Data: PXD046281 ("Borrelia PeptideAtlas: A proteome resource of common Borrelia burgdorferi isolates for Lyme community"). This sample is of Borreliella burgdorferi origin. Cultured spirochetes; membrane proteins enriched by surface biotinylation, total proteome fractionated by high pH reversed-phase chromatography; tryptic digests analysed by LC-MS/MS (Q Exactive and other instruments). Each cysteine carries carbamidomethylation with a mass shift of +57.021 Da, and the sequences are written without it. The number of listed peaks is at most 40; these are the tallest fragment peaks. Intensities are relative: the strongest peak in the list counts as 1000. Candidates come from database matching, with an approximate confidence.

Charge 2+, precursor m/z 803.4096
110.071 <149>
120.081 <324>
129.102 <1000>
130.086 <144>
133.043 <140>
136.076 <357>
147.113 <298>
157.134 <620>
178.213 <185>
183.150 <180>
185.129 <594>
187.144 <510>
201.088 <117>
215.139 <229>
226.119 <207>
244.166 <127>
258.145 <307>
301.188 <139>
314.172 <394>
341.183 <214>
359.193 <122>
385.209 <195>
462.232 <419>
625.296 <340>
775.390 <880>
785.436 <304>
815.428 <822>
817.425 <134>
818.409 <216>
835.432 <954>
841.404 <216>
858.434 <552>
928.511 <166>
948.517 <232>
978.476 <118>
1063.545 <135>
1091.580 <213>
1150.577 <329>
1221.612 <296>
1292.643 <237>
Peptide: ALEAASN[Deamidated]LPIYSNNK (prob. 0.99)
Modifications: deamidation on N7
Elemental formula: C70H112N18O25
Monoisotopic mass: 1604.8046 Da
Mass error: +0.0 ppm
Intensity explained: 53%
Assigned peaks:
110.071 <149> ?
120.081 <324> ?
129.102 <1000> y1-H2O
130.086 <144> y1-NH3
133.043 <140> ?
136.076 <357> immonium Y
147.113 <298> y1
157.134 <620> a2
178.213 <185> ?
183.150 <180> ?
185.129 <594> b2
187.144 <510> ?
201.088 <117> internal EA
215.139 <229> ?
226.119 <207> ?
244.166 <127> ?
258.145 <307> ?
301.188 <139> ?
314.172 <394> b3
341.183 <214> ?
359.193 <122> ?
385.209 <195> b4
462.232 <419> y4
625.296 <340> y5
775.390 <880> ?
785.436 <304> ?
815.428 <822> ?
817.425 <134> y7-H2O
818.409 <216> y7-NH3
835.432 <954> y7
841.404 <216> ?
858.434 <552> ?
928.511 <166> ?
948.517 <232> y8
978.476 <118> ?
1063.545 <135> y9
1091.580 <213> ?
1150.577 <329> y10
1221.612 <296> y11
1292.643 <237> y12